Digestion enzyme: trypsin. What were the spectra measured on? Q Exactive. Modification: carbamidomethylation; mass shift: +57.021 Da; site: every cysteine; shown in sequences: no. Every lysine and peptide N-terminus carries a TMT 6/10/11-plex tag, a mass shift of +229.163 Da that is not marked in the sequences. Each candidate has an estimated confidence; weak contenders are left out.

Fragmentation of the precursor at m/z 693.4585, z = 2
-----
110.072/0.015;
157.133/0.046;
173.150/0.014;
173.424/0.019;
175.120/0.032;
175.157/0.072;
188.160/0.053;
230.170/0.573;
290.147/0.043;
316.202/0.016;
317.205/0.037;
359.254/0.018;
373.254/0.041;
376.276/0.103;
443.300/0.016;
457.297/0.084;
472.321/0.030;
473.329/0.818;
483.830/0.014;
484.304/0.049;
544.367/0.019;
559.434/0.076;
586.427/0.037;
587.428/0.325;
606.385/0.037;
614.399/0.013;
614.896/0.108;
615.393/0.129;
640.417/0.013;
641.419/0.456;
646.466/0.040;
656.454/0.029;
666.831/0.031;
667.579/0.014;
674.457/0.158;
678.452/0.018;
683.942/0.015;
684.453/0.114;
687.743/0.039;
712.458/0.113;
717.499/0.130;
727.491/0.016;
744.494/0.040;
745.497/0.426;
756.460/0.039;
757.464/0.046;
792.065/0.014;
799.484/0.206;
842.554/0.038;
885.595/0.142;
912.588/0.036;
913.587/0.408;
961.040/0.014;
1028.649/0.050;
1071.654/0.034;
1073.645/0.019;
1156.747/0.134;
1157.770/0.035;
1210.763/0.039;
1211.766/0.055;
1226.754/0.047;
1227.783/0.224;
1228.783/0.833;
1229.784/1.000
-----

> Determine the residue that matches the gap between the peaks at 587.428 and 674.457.
It works out to 87.029, which fits serine (S) (residue mass 87.032).

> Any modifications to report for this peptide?
No, none.

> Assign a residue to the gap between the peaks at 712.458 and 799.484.
The interval measures 87.026 and matches serine (S), residue mass 87.032.

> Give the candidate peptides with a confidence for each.
KSAPAPK
Assignment confidence: very strong

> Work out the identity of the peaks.
376.28 → y1 +K
473.33 → y2 +P
544.37 → y3 +A
641.42 → y4 +P
712.46 → y5 +A
799.48 → y6 +S
587.43 → b1 +K
674.46 → b2 +S
745.50 → b3 +A
842.55 → b4 +P
913.59 → b5 +A
457.30 → b5++
656.45 → b2-H2O
727.49 → b3-H2O
559.43 → a1
646.47 → a2
717.50 → a3
885.60 → a5
684.45 → p-H2O++
230.17 → cleaved tag

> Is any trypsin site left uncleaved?
Yes, 1: after K1.

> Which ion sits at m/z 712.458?
m/z 712.458 is y5: the last 5 residues (APAPK), charge 1+.